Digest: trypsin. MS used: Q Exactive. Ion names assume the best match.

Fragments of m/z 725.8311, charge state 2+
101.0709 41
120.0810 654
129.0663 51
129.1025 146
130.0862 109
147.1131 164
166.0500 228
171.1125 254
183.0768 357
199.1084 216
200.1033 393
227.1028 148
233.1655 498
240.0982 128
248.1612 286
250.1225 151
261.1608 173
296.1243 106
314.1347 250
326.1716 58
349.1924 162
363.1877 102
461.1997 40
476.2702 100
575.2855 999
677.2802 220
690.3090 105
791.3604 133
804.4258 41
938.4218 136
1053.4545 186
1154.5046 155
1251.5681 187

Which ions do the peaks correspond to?
ion	m/z
Q immonium	101.0709
F immonium	120.0810
y1-H2O+	129.1025
y1-NH3+	130.0862
y1+	147.1131
PT-CO internal	171.1125
b2-NH3+	183.0768
PT internal	199.1084
b2+	200.1033
PE internal	227.1028
y2+	250.1225
PTD-H2O internal	296.1243
PTD internal	314.1347
PEV internal	326.1716
y3+	349.1924
y5+	575.2855
PTDFTD internal	677.2802
y6+	690.3090
y7+	791.3604
y8+	938.4218
y9+	1053.4545
y10+	1154.5046
y11+	1251.5681

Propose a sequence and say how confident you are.
AQPTDFTDPEVCK
Chance of being right: 0.99

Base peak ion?
The peak at m/z 575.2855 is y5+: the last 5 residues (PEVCK), charge 1+.

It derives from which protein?
Putative U1 snRNP-associated protein Usp106 (BN1205_071760, B9PLM3), residues 17 to 29.